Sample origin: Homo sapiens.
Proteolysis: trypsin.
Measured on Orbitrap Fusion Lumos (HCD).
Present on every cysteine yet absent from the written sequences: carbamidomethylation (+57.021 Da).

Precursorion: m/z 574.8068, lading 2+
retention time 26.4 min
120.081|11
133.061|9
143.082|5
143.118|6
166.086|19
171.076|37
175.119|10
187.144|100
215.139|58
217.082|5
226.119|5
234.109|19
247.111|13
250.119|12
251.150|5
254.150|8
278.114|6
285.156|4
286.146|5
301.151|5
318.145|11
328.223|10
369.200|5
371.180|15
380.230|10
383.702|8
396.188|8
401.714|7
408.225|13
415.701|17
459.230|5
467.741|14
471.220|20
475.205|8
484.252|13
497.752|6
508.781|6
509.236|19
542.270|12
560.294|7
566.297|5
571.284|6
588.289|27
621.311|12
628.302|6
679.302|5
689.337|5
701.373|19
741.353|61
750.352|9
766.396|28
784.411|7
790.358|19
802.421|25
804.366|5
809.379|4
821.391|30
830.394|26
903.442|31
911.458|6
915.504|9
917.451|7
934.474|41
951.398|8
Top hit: TLLAEHHITN (prob. 99%)
Chemical formula: C50H81N15O16; Precursor mass error: +0.4 ppm; Bonds covered: 8 of 9; Measured neutral mass: 1147.599 Da; Termini: one end was not made by the enzyme; Order taken from the database: T1-L2
Matched peaks:
* 133.06 = y1
* 187.14 = a2
* 215.14 = b2
* 217.08 = y2-NH3
* 234.11 = y2
* 251.15 = internal HI
* 328.22 = b3
* 401.71 = b7(2+)
* 459.23 = y8-NH3(2+)
* 467.74 = y8(2+)
* 475.21 = internal AEHH
* 484.25 = y4
* 508.78 = b9(2+)
* 566.30 = parent-NH3(2+)
* 621.31 = y5
* 750.35 = y6
* 784.41 = b7-H2O
* 802.42 = b7
* 804.37 = y7-NH3
* 821.39 = y7
* 915.50 = b8
* 917.45 = y8-NH3
* 934.47 = y8